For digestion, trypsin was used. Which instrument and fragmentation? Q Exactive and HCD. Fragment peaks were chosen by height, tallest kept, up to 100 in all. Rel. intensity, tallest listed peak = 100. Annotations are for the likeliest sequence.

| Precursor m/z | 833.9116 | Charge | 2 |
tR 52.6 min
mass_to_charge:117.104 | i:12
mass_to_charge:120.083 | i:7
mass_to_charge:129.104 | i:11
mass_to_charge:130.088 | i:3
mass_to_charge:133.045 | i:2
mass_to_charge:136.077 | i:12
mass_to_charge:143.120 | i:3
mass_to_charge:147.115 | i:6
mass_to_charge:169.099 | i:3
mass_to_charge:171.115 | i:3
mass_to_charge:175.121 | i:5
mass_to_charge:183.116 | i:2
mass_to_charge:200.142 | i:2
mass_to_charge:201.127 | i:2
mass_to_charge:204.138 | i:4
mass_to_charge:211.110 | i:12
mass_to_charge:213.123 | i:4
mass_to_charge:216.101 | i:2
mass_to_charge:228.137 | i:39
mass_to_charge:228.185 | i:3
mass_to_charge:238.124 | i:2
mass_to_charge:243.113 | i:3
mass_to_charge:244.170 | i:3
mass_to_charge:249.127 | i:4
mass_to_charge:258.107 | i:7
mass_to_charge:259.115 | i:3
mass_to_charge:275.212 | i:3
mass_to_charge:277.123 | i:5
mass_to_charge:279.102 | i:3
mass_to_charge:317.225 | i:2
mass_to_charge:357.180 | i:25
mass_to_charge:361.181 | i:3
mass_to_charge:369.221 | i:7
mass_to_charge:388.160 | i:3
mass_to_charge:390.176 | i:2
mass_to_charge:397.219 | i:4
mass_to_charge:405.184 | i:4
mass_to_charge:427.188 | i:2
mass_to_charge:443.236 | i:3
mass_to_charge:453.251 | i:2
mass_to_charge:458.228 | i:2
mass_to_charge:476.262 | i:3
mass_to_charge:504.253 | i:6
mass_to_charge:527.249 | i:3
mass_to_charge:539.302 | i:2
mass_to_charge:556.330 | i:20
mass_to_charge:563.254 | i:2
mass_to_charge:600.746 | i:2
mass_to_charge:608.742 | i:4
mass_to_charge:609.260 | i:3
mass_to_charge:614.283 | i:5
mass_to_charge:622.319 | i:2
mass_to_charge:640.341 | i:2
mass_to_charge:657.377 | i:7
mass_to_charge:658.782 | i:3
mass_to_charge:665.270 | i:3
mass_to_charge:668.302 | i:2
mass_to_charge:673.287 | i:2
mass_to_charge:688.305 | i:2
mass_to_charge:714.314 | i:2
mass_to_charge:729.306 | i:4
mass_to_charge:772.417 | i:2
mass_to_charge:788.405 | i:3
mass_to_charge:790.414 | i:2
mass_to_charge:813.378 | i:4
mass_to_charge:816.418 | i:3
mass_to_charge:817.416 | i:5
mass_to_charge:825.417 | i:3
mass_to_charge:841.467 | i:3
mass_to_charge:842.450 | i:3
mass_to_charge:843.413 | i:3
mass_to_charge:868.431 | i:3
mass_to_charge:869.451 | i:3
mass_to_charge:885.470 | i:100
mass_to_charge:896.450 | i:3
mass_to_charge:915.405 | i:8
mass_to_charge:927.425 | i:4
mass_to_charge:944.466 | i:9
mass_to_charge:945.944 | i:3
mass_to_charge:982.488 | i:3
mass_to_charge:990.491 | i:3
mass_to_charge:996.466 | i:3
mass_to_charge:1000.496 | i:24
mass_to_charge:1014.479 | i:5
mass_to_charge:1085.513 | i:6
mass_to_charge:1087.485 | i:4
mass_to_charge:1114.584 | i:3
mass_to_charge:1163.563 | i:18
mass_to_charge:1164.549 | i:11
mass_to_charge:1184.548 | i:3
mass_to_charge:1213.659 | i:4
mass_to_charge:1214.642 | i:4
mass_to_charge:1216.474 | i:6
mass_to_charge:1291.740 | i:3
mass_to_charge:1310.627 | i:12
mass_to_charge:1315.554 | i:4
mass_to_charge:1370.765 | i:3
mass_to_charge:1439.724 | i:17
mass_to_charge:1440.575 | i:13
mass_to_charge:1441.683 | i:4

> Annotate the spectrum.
[(885.47, "y8"), (228.14, "b2"), (357.18, "b3"), (1000.50, "y9"), (556.33, "y5"), (1163.56, "y10"), (211.11, "b2-NH3"), (1310.63, "y11"), (136.08, "imm. Y"), (657.38, "y6"), (120.08, "imm. F"), (504.25, "b4"), (175.12, "y1"), (277.12, "int. EF"), (405.18, "int. QEF"), (249.13, "int. EF-CO"), (788.41, "y7"), (279.10, "int. YD"), (443.24, "y8++"), (982.49, "y9-H2O"), (868.43, "y8-NH3"), (200.14, "a2"), (640.34, "y6-NH3"), (539.30, "y5-NH3")]

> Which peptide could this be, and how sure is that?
{"VQEFYDPMTPVNAR": "secure"}

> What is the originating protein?
Claudin-1 (CLDN1, O95832), residues 145 to 158.

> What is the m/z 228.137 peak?
The identity of the m/z 228.137 peak is b2: the first 2 residues (VQ), charge 1+.

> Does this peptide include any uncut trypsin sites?
No missed sites.